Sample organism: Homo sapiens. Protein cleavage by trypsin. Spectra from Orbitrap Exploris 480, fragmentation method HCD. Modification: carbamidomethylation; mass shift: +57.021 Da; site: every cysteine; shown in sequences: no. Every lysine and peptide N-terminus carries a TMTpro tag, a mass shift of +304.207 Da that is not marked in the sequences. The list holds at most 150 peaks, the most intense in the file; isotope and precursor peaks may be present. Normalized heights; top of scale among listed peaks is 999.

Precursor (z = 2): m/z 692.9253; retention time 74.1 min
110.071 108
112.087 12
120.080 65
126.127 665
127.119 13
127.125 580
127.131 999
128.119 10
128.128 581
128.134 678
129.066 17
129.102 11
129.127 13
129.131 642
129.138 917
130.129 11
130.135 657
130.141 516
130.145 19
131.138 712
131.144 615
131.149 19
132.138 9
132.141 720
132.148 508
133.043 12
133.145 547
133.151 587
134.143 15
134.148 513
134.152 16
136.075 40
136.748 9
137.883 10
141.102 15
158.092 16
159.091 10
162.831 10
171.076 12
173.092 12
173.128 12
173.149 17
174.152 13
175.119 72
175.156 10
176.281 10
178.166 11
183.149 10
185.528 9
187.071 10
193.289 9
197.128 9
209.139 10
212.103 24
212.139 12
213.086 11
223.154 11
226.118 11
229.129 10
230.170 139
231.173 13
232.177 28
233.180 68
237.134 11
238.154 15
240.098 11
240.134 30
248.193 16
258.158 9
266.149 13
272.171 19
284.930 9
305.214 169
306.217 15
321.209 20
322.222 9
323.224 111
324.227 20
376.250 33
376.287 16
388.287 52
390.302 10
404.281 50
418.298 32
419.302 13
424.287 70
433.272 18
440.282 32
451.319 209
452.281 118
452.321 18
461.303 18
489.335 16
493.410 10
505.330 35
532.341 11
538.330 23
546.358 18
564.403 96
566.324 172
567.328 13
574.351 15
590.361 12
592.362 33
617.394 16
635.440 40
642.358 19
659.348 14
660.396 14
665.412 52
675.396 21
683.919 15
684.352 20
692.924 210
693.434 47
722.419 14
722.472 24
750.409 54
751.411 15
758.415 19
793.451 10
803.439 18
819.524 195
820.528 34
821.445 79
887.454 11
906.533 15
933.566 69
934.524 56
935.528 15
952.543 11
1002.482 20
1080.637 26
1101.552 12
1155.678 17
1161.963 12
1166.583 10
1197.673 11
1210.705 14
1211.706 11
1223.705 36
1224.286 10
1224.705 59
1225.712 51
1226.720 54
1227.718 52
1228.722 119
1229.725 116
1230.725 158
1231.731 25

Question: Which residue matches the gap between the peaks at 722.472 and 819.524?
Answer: The separation is 97.052, consistent with proline (P) at residue mass 97.053.

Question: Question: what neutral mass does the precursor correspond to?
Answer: 1383.836 Da, where the mass equals 2 times (m/z − 1.00728).

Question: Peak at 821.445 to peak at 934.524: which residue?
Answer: The interval measures 113.079 and matches leucine or isoleucine (L/I), residue mass 113.084.

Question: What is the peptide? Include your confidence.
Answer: FNPSALK
Conf.: 0.99

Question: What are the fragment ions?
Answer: 120.080 (immonium F) | 126.127 (reporter) | 127.119 (reporter) | 127.125 (reporter) | 127.131 (reporter) | 128.128 (reporter) | 128.134 (reporter) | 129.127 (reporter) | 129.131 (reporter) | 129.138 (reporter) | 130.129 (reporter) | 130.135 (reporter) | 130.141 (reporter) | 130.145 (reporter) | 131.138 (reporter) | 131.144 (reporter) | 131.149 (reporter) | 132.138 (reporter) | 132.141 (reporter) | 132.148 (reporter) | 133.145 (reporter) | 133.151 (reporter) | 134.143 (reporter) | 134.148 (reporter) | 134.152 (reporter) | 305.214 (tag ion) | 306.217 (tag ion isotope) | 424.287 (a1) | 451.319 (y1) | 452.281 (b1) | 452.321 (y1 isotope) | 538.330 (a2) | 564.403 (y2) | 566.324 (b2) | 567.328 (b2 isotope) | 635.440 (y3) | 683.919 (precursor-H2O 2+) | 692.924 (precursor 2+) | 722.419 (a4) | 722.472 (y4) | 750.409 (b4) | 751.411 (b4 isotope) | 793.451 (a5) | 803.439 (b5-H2O) | 819.524 (y5) | 820.528 (y5 isotope) | 821.445 (b5) | 906.533 (a6) | 933.566 (y6) | 934.524 (b6) | 935.528 (b6 isotope)

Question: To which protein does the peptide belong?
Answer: Isoform 2 of LIM domain-binding protein 3 (LDB3, O75112-2), residues 122 to 128 (not unique: other genes encoding it, 1).